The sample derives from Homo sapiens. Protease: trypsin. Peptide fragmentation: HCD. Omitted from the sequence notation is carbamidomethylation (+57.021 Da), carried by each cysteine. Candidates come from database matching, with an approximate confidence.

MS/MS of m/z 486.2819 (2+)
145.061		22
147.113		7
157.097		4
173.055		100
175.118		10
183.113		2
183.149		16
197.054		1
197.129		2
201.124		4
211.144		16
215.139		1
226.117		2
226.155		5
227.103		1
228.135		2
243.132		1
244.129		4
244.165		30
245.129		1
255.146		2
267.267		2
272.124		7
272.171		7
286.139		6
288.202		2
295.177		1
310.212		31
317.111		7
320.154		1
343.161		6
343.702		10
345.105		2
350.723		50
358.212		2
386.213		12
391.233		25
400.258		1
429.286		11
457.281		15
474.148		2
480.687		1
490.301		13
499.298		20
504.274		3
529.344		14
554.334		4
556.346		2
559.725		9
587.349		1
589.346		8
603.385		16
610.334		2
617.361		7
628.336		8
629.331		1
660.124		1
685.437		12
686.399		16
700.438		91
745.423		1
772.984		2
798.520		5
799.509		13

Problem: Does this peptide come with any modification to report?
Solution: Modified: yes (carbamylation on the N-terminus).

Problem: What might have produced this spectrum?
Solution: {"(carb)-EVPLVFPK": 0.99}

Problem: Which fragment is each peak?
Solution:
| m/z | ion |
|---|---|
| 147.11 | y1 |
| 244.17 | y2 |
| 391.23 | y3 |
| 490.30 | y4 |
| 603.39 | y5 |
| 700.44 | y6 |
| 350.72 | y6(2+) |
| 799.51 | y7 |
| 400.26 | y7(2+) |
| 173.06 | b1 |
| 272.12 | b2 |
| 226.16 | y2-H2O |
| 145.06 | a1 |
| 244.13 | a2 |
| 183.15 | internal-PL-CO |
| 197.13 | internal-VP |
| 211.14 | internal-PL |
| 245.13 | internal-FP |
| 310.21 | internal-VPL |
| 457.28 | internal-PLVF |
| 554.33 | internal-PLVFP |

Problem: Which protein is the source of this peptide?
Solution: Acyl-coenzyme A thioesterase 9, mitochondrial (ACOT9, Q9Y305), residues 400 to 407.

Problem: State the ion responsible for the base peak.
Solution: Identity of m/z 173.055: b1 - the first residue (E), charge 1+.